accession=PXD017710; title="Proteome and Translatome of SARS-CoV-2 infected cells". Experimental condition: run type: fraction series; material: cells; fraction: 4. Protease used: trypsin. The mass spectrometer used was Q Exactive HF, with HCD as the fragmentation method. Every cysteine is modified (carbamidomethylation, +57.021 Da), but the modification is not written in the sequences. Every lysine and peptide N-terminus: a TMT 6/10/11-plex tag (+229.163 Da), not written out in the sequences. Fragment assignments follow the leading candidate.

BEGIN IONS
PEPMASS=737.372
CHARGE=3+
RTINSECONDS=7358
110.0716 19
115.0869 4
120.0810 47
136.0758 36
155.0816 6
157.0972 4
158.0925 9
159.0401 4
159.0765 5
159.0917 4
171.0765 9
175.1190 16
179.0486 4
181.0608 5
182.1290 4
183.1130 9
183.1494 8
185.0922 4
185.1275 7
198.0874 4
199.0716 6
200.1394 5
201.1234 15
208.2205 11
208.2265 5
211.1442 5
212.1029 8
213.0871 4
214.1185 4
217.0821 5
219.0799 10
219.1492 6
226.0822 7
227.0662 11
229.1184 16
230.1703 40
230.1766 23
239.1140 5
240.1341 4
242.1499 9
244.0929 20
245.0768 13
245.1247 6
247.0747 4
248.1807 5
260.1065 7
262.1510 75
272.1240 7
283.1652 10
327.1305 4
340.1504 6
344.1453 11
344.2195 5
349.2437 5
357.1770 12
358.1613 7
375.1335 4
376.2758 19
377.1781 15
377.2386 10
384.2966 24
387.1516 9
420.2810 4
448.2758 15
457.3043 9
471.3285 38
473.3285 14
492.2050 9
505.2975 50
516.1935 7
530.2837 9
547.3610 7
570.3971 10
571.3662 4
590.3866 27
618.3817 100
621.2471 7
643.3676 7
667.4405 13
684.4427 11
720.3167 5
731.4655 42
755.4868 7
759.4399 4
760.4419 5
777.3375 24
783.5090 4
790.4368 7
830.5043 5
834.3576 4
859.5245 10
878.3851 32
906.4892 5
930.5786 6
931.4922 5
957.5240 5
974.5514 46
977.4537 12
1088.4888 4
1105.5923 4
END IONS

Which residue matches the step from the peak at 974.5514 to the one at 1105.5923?
The spacing of 131.0409 matches methionine (M), whose residue mass is 131.0405.

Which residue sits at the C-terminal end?
The residue is arginine (R).

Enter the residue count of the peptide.
18 residues long.

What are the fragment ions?
120.0810 imm. F | 157.0972 internal GV | 158.0925 y1-NH3 | 159.0765 internal TG | 175.1190 y1 | 183.1130 internal VT-H2O | 201.1234 internal VT | 217.0821 internal ED-CO | 219.0799 internal DM-CO | 227.0662 internal ED-H2O | 229.1184 internal VE | 230.1703 tag ion | 242.1499 internal LQ | 244.0929 internal QD | 245.0768 internal ED | 245.1247 y2-NH3 | 247.0747 internal DM | 260.1065 internal MQ | 262.1510 y2 | 344.1453 internal VED | 349.2437 a1 | 357.1770 internal LQD | 375.1335 internal QDM | 377.1781 y3 | 377.2386 b1 | 420.2810 a2 | 448.2758 b2 | 492.2050 y4 | 505.2975 b3 | 590.3866 a4 | 618.3817 b4 | 621.2471 y5 | 720.3167 y6 | 731.4655 b5 | 777.3375 y7 | 859.5245 b6 | 878.3851 y8 | 957.5240 b7-NH3 | 974.5514 b7 | 977.4537 y9 | 1088.4888 y10-NH3 | 1105.5923 b8

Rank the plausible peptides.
{"FAGLLQDMQVTGVEDDSR": 0.99}

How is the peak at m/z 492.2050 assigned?
Peak m/z 492.2050 -> y4: the last 4 residues (DDSR), charge 1+.

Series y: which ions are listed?
y1, y2, y3, y4, y5, y6, y7, y8 and y9.

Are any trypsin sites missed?
Count: 0.

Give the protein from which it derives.
Protein CLEC16A (CLEC16A, Q2KHT3), residues 751 to 768.